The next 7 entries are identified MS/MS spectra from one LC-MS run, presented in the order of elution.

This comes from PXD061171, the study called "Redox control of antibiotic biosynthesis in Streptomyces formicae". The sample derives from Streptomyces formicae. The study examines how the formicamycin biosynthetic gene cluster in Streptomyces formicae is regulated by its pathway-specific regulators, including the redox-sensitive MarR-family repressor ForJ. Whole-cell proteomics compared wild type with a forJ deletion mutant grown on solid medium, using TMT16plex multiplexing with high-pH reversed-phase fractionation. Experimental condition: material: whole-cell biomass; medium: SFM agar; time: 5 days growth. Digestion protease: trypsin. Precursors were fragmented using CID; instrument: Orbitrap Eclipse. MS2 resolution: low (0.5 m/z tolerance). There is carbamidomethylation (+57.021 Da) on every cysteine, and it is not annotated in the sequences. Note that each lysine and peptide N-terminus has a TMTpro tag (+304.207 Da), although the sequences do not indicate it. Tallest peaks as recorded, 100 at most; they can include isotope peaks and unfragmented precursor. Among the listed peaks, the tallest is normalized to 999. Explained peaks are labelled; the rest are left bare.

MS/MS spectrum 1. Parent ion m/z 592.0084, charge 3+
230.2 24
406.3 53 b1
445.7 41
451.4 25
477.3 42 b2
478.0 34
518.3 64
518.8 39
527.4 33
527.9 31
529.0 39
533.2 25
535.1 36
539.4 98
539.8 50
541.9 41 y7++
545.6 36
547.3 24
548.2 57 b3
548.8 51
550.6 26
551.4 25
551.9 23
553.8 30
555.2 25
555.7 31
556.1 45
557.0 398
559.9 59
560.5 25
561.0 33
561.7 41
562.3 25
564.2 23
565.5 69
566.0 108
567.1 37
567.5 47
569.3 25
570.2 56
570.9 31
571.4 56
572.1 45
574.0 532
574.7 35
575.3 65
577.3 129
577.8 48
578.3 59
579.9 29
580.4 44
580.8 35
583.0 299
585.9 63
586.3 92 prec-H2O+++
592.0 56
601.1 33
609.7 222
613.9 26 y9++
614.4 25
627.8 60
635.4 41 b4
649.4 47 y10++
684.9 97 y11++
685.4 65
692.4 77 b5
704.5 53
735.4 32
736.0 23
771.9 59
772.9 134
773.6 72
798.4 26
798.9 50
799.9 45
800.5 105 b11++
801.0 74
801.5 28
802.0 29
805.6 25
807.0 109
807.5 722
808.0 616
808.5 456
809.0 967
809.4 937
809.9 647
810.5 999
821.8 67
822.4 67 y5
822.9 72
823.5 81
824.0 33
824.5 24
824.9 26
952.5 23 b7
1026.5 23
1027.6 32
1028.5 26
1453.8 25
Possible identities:
  TAASGPYTGGKR (0.90)
Mods: only the fixed ones
Molecular formula: C65[13C]14H130N18[15N]4O23
Precursor error: +0.2 ppm
Bonds covered: 7 of 11
Neutral mass: 1773.003 Da
Order not shown by the fragments: P6-Y7, T8-K11

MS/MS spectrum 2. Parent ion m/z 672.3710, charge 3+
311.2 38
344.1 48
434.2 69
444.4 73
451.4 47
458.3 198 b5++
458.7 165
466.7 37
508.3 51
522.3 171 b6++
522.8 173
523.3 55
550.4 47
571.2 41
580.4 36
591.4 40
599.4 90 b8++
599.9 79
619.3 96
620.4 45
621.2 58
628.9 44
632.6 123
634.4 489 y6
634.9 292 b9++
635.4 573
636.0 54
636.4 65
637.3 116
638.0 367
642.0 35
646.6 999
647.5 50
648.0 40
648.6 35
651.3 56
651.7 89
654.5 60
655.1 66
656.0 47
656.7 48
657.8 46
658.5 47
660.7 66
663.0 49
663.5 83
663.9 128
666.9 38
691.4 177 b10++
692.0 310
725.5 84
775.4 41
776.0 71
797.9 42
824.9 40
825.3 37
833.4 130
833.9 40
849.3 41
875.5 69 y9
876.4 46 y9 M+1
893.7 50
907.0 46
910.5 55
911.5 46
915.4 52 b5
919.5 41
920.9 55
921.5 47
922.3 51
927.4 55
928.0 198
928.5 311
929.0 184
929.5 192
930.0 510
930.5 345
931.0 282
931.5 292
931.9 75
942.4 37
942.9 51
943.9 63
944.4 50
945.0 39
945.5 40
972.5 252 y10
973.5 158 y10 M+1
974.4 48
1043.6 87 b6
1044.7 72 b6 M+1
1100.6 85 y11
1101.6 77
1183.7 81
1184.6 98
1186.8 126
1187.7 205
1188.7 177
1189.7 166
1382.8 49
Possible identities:
  RPEVEQPGAIPAFSGR (0.99)
Mods: only the fixed ones
Molecular formula: C83[13C]7H144N24[15N]2O26
Precursor error: -0.4 ppm
Bonds covered: 6 of 15
Neutral mass: 2014.091 Da
Order not shown by the fragments: R1-E5, P11-R16

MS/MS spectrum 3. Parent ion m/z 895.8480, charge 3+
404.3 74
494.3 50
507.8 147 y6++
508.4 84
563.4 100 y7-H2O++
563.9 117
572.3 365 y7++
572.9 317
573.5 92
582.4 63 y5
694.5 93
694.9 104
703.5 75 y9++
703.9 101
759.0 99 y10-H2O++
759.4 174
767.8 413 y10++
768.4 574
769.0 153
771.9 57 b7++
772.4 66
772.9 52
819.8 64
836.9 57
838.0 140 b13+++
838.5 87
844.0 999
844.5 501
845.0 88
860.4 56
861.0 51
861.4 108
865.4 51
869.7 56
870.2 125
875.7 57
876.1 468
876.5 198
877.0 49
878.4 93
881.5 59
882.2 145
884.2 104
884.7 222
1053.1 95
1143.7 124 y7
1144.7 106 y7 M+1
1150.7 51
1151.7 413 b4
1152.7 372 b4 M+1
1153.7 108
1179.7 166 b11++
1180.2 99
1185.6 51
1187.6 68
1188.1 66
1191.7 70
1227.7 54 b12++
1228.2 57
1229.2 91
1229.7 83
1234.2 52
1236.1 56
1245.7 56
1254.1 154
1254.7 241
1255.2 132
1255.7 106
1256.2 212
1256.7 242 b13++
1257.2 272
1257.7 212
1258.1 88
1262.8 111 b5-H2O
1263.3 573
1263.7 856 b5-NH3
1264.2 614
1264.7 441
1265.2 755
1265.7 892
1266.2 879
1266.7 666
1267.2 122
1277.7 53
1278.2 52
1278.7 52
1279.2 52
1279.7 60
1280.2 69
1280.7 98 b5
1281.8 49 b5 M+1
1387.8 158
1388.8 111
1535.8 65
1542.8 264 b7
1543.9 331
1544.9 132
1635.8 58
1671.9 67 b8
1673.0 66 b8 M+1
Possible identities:
  WLKDEFDEKPRPGR (0.99)
Mods: only the fixed ones
Molecular formula: C104[13C]21H196N26[15N]6O32
Precursor error: +0.1 ppm
Bonds covered: 8 of 13
Neutral mass: 2684.522 Da
Order not shown by the fragments: W1-D4, F6-D7, P10-R11

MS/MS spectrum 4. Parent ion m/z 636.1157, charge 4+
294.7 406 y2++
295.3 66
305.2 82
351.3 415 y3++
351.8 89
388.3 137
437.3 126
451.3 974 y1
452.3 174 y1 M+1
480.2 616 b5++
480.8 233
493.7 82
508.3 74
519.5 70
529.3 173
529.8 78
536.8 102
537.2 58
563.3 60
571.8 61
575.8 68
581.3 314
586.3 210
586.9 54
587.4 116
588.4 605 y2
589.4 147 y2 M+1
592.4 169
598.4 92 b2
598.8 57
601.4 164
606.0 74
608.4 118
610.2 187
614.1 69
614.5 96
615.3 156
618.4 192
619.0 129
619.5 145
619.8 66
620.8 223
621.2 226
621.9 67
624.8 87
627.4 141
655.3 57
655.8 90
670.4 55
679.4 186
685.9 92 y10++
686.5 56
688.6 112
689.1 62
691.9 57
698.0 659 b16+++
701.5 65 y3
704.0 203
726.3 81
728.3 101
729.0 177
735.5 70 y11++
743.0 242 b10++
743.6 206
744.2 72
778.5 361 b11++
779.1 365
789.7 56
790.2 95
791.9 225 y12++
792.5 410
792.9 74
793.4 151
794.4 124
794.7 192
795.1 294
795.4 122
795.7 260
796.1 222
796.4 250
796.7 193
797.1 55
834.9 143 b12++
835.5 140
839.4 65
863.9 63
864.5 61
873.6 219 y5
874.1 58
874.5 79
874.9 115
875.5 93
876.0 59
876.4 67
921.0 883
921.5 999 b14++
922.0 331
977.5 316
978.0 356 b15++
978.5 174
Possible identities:
  RHFVDLVSPEALGDLHK (0.99)
Mods: only the fixed ones
Molecular formula: C103[13C]14H187N27[15N]4O31
Precursor error: -0.9 ppm
Bonds covered: 10 of 16
Neutral mass: 2540.434 Da
Order not shown by the fragments: R1-H2, F3-D5, S8-E10, G13-D14

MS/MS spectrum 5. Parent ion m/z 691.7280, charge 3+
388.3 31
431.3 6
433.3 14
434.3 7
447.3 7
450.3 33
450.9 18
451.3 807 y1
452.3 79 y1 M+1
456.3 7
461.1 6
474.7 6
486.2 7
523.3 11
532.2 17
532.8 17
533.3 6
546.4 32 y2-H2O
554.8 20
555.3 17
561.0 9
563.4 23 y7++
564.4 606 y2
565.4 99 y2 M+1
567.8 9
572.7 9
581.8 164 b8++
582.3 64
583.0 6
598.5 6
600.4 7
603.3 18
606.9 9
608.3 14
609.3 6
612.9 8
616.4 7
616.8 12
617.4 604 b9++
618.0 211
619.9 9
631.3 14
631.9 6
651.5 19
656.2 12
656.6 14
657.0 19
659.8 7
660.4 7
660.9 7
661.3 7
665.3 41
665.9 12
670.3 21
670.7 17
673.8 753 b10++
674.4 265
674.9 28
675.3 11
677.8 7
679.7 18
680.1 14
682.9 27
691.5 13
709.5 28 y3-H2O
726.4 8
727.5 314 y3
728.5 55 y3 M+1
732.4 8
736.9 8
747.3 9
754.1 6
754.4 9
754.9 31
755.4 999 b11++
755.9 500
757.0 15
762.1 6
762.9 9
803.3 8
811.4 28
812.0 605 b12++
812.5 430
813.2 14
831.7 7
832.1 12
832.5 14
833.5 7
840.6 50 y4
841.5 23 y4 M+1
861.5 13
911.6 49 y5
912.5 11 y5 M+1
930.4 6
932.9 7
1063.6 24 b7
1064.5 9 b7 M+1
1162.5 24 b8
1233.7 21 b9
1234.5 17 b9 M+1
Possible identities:
  GQLEESDVALYLK (0.99)
Mods: only the fixed ones
Molecular formula: C81[13C]14H155N17[15N]4O29
Precursor error: -1.4 ppm
Bonds covered: 7 of 12
Neutral mass: 2072.162 Da
Order not shown by the fragments: G1-S6

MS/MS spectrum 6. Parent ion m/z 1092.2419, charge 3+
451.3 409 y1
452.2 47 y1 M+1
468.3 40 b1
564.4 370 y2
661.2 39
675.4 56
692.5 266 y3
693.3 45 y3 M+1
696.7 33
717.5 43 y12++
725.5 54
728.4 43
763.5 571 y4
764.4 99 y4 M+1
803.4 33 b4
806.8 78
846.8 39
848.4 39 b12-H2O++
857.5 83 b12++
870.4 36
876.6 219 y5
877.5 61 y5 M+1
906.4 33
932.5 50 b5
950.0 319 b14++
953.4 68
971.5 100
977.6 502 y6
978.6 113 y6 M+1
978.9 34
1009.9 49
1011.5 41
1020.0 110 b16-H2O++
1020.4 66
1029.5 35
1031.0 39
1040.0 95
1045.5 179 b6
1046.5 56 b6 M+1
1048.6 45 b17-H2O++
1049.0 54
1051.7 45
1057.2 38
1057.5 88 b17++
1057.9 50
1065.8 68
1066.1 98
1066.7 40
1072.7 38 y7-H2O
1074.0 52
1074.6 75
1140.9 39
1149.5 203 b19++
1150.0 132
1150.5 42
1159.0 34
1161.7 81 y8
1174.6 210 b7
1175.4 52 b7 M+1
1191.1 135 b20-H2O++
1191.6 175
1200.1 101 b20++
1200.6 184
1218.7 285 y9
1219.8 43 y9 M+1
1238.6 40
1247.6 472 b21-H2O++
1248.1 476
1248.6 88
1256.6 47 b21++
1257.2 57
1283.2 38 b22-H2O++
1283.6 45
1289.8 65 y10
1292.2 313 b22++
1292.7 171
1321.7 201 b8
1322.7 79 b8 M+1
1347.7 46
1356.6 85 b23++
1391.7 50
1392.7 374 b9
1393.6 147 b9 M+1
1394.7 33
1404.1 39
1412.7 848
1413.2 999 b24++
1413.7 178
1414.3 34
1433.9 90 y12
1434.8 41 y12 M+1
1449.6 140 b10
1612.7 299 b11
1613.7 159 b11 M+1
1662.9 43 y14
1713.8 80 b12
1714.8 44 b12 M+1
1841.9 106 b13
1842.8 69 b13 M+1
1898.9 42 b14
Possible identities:
  YGYDEIEFAGYTQGSAGAITLAQLK (0.99)
Mods: only the fixed ones
Molecular formula: C137[13C]14H230N30[15N]4O46
Precursor error: -0.5 ppm
Bonds covered: 21 of 24
Neutral mass: 3273.704 Da
Order not shown by the fragments: G2-D4, A18-I19

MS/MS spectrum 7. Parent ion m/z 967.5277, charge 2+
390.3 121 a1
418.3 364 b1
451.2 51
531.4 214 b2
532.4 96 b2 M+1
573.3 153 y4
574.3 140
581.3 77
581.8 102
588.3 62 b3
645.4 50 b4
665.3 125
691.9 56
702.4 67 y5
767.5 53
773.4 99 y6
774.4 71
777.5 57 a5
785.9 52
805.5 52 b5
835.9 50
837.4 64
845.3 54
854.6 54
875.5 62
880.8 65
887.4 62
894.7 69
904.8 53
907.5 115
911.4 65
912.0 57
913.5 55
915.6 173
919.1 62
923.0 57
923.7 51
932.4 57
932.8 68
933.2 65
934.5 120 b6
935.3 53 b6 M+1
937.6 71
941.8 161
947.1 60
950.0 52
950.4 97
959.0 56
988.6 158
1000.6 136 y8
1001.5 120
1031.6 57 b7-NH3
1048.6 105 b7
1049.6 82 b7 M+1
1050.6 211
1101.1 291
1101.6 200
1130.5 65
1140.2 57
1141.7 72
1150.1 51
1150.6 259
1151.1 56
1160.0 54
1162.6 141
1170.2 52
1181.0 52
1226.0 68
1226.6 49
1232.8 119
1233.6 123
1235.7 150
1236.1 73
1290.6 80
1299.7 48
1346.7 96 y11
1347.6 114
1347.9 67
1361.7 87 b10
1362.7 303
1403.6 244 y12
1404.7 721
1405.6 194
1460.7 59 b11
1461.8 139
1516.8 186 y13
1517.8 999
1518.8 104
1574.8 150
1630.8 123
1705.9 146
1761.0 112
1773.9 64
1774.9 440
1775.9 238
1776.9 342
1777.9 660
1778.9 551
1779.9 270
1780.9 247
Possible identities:
  LLGGCENLAEVLWR (0.90)
Mods: only the fixed ones
Molecular formula: C80[13C]7H141N21[15N]2O24S
Precursor error: -0.4 ppm
Bonds covered: 11 of 13
Neutral mass: 1933.041 Da
Order not shown by the fragments: L12-R14